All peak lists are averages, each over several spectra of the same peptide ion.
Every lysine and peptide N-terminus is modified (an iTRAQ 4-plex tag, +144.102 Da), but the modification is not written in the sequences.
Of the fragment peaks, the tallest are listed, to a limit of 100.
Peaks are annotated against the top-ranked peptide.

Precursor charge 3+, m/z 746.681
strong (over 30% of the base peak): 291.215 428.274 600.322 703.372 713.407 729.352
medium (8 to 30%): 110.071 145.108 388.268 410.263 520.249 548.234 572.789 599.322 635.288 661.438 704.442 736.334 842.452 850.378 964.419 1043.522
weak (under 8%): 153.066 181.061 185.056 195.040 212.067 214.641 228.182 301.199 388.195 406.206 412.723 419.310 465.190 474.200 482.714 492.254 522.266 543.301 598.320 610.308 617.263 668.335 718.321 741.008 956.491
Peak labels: 291.22: y(1) +K; 428.27: y(2) +H; 214.64: y(2)++; 543.30: y(3) +D; 600.32: y(4) +G; 713.41: y(5) +I; 842.45: y(6) +E; 956.49: y(7) +N; 1043.52: y(8) +S; 522.27: y(8)++; 572.79: y(9)++ +T; 406.21: b(3) +SSS; 520.25: b(4) +N; 410.26: y(2)-H2O; 412.72: y(6)-H2O++; 388.20: b(3)-H2O; 617.26: b(5)-NH3; 492.25: a(4); 741.01: prec-NH3+++; 110.07: Imm-H; 145.11: intact tag
Best match: SSSNNTNNMTSNEIGDHK
Match confidence: confident, 99%
Modifications: only the fixed ones | Elemental formula: C82[13C]6H144N28[15N]2O36S | Matched intensity: 57% | Cleavages seen: 11 of 17

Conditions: Derived from Plasmodium falciparum. Fragmentation type: HCD.